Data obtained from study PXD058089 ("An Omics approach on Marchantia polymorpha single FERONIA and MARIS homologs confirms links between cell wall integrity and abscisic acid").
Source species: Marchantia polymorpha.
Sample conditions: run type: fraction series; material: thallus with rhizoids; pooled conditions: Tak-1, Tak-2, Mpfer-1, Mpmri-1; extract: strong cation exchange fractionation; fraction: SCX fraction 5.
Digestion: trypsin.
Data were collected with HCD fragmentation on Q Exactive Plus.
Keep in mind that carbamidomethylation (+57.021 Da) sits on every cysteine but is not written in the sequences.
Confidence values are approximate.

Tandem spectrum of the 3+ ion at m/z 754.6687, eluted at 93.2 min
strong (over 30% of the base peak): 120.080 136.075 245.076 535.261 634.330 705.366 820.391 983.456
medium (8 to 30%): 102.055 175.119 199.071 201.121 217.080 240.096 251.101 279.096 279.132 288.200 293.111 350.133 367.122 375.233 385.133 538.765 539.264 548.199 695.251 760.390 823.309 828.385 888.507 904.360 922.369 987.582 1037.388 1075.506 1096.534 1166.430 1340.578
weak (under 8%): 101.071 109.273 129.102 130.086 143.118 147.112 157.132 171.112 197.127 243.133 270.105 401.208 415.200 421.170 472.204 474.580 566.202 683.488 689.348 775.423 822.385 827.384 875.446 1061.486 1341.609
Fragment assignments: 101.071: imm(Q), 102.055: a1, 136.075: imm(Y), 143.118: int(AV-CO), 171.112: int(AV), 175.119: y1, 201.121: int(SL), 217.080: a2, 243.133: int(EI), 245.076: b2, 251.101: int(SY), 279.096: int(YD), 288.200: y2, 293.111: int(YE), 350.133: int(YDA), 375.233: y3, 385.133: b4-H2O, 421.170: int(YEQ), 535.261: y4, 548.199: b5-H2O, 566.202: b5, 634.330: y5, 695.251: b6, 705.366: y6, 820.391: y7, 823.309: b7, 904.360: b8-H2O, 922.369: b8, 983.456: y8, 1037.388: b9, 1096.534: y9, 1166.430: b10, 1340.578: y11
Peptide matches: {"EDASYEQVDEIYDAVCSLR": 0.99}
Molecular formula: C95H144N24O38S
Intensity explained: 72%
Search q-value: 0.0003
Neutral mass: 2260.984 Da